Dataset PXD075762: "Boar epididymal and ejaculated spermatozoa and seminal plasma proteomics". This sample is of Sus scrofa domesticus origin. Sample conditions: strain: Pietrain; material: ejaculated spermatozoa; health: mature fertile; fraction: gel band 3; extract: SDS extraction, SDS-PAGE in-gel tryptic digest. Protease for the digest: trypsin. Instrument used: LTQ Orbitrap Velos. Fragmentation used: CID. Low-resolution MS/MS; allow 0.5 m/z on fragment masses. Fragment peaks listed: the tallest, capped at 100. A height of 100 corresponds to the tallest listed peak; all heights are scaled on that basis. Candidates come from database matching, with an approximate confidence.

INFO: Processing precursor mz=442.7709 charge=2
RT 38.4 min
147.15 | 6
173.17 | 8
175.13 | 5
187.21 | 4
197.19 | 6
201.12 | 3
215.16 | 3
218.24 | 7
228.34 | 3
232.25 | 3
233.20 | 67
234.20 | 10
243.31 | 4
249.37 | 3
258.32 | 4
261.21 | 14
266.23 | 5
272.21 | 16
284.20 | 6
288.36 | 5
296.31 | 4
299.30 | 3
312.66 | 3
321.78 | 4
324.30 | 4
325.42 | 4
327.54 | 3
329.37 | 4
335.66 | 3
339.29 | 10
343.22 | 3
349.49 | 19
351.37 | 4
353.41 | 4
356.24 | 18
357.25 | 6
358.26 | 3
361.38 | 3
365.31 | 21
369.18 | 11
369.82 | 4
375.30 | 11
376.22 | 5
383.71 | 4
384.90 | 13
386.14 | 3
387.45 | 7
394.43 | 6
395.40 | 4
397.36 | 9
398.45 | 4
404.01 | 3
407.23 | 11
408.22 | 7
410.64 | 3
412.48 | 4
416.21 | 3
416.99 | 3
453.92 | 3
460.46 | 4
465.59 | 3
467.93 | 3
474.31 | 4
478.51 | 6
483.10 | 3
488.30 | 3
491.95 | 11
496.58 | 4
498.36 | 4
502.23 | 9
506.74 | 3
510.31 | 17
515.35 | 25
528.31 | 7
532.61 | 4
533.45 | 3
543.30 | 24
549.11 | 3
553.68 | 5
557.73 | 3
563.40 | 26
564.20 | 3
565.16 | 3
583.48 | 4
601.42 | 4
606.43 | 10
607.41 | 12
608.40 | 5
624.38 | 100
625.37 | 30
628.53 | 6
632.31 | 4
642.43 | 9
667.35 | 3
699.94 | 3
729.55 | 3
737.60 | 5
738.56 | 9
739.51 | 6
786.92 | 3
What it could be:
- FINLLHK (0.99)
Error: -0.8 ppm
Explained intensity: 37%
Neutral mass: 883.527 Da
Residues the ladder does not order: none
Annotated peaks:
m/z 147.15: y_1
m/z 284.20: y_2
m/z 397.36: y_3
m/z 510.31: y_4
m/z 624.38: y_5
m/z 737.60: y_6
m/z 261.21: b_2
m/z 375.30: b_3
m/z 488.30: b_4
m/z 601.42: b_5
m/z 738.56: b_6
m/z 607.41: y_5-NH3
m/z 243.31: b_2-H2O
m/z 233.20: a_2
m/z 608.40: y_5-NH3 M+1
m/z 625.37: y_5 M+1